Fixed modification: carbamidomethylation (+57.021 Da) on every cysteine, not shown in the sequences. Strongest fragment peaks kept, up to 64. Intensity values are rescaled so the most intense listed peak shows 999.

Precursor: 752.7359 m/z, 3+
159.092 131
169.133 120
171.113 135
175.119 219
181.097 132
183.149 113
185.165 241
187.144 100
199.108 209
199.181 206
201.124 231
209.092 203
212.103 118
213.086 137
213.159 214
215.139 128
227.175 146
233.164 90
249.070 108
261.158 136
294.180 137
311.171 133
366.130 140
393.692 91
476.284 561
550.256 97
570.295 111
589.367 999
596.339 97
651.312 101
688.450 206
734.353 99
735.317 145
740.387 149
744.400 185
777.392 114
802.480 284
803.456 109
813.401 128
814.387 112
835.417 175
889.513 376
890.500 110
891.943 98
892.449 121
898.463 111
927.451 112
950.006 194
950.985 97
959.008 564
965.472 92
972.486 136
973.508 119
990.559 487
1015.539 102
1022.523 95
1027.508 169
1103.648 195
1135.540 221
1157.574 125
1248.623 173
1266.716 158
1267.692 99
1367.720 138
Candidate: EPLPDVTHTYLTSNVLSTLR
Confidence: 0.99
Alternatives: n/a
Calculated mass: 2255.1798 Da
Precursor error: +2.7 ppm
Share of listed intensity explained: 55%
Cleavages seen: 9 of 19
Protein: GMP synthase (glutamine-hydrolyzing) (PSYICH_LOCUS12116, A0A9P0D1R1)
Location: 563-582
Organism: Psylliodes chrysocephalus
Neutral mass: 2255.186 Da
Stretches of unproven order: E1-L3, P4-T9, N14-V15, S17-L19
Annotated peaks: 175.119: y1+, 185.165: int. VL-CO, 187.144: int. LT-CO, 199.108: a2+, 201.124: int. VT, 209.092: b2-H2O+, 213.086: int. PD, 213.159: int. VL, 215.139: int. LT, 476.284: y4+, 589.367: y5+, 651.312: int. PDVTHT, 744.400: y13-NH3++, 802.480: y7+, 889.513: y8+, 950.006: y17-H2O++, 959.008: y17++, 972.486: b9-H2O+, 990.559: y9+, 1103.648: y10+, 1135.540: b10-H2O+, 1248.623: b11-H2O+, 1266.716: y11+

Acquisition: Sample: Psylliodes chrysocephalus. Experimental condition: material: whole body, adult females (pool of 4). Protein cleavage by trypsin. Instrument used: Q Exactive. Fragmentation used: HCD.